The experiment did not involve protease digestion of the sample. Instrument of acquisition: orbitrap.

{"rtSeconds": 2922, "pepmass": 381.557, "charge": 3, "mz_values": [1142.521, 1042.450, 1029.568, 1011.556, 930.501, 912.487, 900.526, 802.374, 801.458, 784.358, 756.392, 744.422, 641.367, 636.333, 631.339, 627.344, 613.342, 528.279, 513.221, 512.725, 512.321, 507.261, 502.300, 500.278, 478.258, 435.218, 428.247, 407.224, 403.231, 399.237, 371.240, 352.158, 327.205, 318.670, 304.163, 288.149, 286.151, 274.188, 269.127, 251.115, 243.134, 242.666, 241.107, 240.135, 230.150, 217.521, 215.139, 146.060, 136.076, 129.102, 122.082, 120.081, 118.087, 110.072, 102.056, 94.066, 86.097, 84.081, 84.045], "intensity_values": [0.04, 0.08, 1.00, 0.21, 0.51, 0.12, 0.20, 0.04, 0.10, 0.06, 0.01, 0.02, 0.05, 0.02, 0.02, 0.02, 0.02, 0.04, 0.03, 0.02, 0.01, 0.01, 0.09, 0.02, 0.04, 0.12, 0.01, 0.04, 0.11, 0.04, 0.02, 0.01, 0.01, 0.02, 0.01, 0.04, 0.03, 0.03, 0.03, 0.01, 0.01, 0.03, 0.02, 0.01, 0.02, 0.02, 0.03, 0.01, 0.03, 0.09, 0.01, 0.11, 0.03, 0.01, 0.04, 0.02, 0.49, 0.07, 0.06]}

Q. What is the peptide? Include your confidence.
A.
  LERLEVERV, 0.99

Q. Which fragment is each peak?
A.
- 84.045: Imm-E-18
- 86.097: Imm-L/I
- 102.056: Imm-E
- 118.087: y1
- 215.139: a2
- 243.134: b2
- 274.188: y2
- 286.151: internal-ER
- 371.240: a3
- 399.237: b3
- 403.231: y3
- 502.300: y4
- 512.321: b4
- 528.279: internal-ERLE
- 631.339: y5
- 641.367: b5
- 744.422: y6
- 900.526: y7
- 1011.556: y8-18
- 1029.568: y8

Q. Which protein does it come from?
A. Growth arrest-specific protein 7 (GAS7, O60861), residues 408 to 416.